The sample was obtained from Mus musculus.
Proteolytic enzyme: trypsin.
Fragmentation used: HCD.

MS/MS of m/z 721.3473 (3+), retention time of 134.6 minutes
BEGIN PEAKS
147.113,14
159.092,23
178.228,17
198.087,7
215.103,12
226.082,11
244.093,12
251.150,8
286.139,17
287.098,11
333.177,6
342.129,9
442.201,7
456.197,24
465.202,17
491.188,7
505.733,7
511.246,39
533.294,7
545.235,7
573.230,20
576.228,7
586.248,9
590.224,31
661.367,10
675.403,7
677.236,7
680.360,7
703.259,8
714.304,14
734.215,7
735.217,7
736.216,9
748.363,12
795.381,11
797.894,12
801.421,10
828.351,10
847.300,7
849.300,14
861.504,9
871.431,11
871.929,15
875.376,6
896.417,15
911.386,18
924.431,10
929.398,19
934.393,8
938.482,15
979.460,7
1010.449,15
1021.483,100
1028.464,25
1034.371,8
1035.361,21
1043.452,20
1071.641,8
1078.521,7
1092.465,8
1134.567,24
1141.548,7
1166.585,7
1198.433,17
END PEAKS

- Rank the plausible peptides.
  IHC(mmts)SVQNTVIPEDFSIADK
Chance of being right: 0.99

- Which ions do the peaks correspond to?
  147.113 -> y1, 333.177 -> y3, 533.294 -> y5, 680.360 -> y6, 795.381 -> y7, 924.431 -> y8, 1021.483 -> y9, 511.246 -> y9++, 1134.567 -> y10, 251.150 -> b2, 244.093 -> b4++, 586.248 -> b5, 714.304 -> b6, 828.351 -> b7, 929.398 -> b8, 465.202 -> b8++, 1028.464 -> b9, 1141.548 -> b10, 911.386 -> b8-H2O, 456.197 -> b8-H2O++, 1010.449 -> b9-H2O, 505.733 -> b9-H2O++, 342.129 -> internal PED, 576.228 -> internal PEDFS
Probably co-isolated: REEEEFNTGPLSVLTQSVK (3+), giving 675.403 -> y6, 861.504 -> y8, 934.393 -> b7, 1071.641 -> y10, 1092.465 -> b9